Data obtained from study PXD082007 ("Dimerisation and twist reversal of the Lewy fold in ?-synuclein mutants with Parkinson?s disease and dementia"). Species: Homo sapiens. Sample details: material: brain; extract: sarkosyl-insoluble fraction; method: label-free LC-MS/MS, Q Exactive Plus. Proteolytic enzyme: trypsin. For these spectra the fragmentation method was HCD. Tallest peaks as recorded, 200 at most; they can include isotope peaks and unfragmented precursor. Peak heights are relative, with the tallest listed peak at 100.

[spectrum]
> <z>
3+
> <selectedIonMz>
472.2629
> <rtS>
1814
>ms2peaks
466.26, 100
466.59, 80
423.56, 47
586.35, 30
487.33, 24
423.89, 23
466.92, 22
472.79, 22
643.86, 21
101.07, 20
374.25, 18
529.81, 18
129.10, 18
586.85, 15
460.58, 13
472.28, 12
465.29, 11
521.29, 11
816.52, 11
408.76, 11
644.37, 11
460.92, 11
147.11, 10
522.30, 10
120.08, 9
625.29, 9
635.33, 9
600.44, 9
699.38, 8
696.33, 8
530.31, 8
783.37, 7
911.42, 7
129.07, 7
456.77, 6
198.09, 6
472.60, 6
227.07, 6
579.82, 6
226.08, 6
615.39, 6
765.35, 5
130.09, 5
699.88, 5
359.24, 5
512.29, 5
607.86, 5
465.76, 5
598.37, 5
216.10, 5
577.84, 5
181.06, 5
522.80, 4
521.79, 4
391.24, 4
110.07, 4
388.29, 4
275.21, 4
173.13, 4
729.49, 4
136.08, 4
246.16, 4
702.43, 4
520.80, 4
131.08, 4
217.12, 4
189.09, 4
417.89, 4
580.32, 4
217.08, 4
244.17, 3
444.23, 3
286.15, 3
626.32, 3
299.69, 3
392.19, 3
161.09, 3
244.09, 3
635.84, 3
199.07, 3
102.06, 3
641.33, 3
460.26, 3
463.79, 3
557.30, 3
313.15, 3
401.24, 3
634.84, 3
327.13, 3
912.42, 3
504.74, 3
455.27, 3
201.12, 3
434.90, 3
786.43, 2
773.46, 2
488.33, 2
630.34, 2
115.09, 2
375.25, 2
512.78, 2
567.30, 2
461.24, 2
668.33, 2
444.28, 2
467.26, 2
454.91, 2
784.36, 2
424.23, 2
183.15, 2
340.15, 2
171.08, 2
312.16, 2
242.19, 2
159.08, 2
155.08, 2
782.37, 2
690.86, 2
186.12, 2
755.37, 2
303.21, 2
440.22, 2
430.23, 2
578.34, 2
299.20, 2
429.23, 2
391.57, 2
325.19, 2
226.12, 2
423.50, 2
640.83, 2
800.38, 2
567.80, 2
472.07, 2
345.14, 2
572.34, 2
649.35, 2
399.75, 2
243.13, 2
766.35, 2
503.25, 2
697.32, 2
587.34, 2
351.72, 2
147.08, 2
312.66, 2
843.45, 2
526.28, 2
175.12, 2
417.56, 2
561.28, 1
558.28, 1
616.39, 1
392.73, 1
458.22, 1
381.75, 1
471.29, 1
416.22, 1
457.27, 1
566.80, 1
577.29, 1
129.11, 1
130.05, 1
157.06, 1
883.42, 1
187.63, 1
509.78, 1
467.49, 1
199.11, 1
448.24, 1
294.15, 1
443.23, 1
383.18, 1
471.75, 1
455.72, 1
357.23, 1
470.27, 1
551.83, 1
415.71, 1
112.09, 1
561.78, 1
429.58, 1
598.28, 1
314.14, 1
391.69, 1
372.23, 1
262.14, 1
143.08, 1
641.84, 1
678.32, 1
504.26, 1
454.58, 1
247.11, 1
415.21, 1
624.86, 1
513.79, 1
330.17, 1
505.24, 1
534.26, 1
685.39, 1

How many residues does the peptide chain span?
Residue count: 12.

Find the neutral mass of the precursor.
It comes to 1413.767 Da, via (m/z − 1.00728) × 3.

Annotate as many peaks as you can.
147.11 y1, 303.21 y2, 374.25 y3, 187.63 y3²⁺, 487.33 y4, 244.17 y4²⁺, 615.39 y5, 702.43 y6, 351.72 y6²⁺, 773.46 y7, 465.29 y8²⁺, 529.81 y9²⁺, 586.35 y10²⁺, 391.24 y10³⁺, 643.86 y11²⁺, 429.58 y11³⁺, 244.09 b2, 800.38 b7, 634.84 b11²⁺, 129.10 y1-H2O, 130.09 y1-NH3, 357.23 y3-NH3, 598.37 y5-NH3, 299.69 y5-NH3²⁺, 685.39 y6-NH3, 456.77 y8-NH3²⁺, 520.80 y9-H2O²⁺, 521.29 y9-NH3²⁺, 577.84 y10-NH3²⁺, 226.08 b2-H2O, 227.07 b2-NH3, 340.15 b3-NH3, 625.29 b5-NH3, 313.15 b5-NH3²⁺, 696.33 b6-NH3, 782.37 b7-H2O, 783.37 b7-NH3, 391.69 b7-H2O²⁺, 392.19 b7-NH3²⁺, 911.42 b8-NH3, 455.72 b8-H2O²⁺, 101.07 a1, 216.10 a2, 466.26 precursor-H2O³⁺, 131.08 internal AS-CO, 159.08 internal AS, 243.13 internal LE, 286.15 internal ER, 470.27 internal LERA, 102.06 immonium E, 112.09 immonium R-NH3, 375.25 y3 iso1, 391.57 y10³⁺ iso1, 466.59 precursor-H2O³⁺ iso1, 466.92 precursor-H2O³⁺ iso2, 467.26 precursor-H2O³⁺ iso3, 488.33 y4 iso1, 521.79 y9-NH3²⁺ iso1, 530.31 y9²⁺ iso1, 578.34 y10-NH3²⁺ iso1, 586.85 y10²⁺ iso1, 644.37 y11²⁺ iso1, 784.36 b7-NH3 iso1

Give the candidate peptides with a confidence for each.
QDLERASQLARK (99%)
Probable co-eluting peptide: GASEIVLKK/2 at m/z 472.79, with 129.07 b2, 275.21 y2, 345.14 b4, 388.29 y3, 458.22 b5, 557.30 b6, 600.44 y5, 816.52 y7